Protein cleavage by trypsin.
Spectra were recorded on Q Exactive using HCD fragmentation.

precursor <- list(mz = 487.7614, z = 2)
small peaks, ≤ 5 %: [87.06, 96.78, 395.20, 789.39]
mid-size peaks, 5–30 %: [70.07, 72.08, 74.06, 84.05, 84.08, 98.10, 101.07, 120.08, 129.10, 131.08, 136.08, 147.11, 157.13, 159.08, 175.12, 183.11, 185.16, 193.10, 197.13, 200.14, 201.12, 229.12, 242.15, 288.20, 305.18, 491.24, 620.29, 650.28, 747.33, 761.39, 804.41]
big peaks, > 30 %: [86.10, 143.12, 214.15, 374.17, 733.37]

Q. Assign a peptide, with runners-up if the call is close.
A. (+57.02)-LALEADSAK
Match probability: 85%
Could also be: anything else, probability 15%

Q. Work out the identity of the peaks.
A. 143.12 = a1; 86.10 = immonium L/I; 214.15 = a2; 733.37 = y7; 242.15 = b2; 804.41 = y8; 620.29 = y6; 201.12 = y2-NH3; 491.24 = y5; 129.10 = y1-H2O; 305.18 = y3; 147.11 = y1; 84.08 = immonium K-NH3; 84.05 = immonium E-H2O; 131.08 = internal-SA-CO; 159.08 = internal-SA; 200.14 = y2-H2O

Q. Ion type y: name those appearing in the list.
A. y1, y3, y5, y6, y7 and y8.

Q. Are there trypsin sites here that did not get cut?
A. Missed sites: 0.

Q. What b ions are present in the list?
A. b2.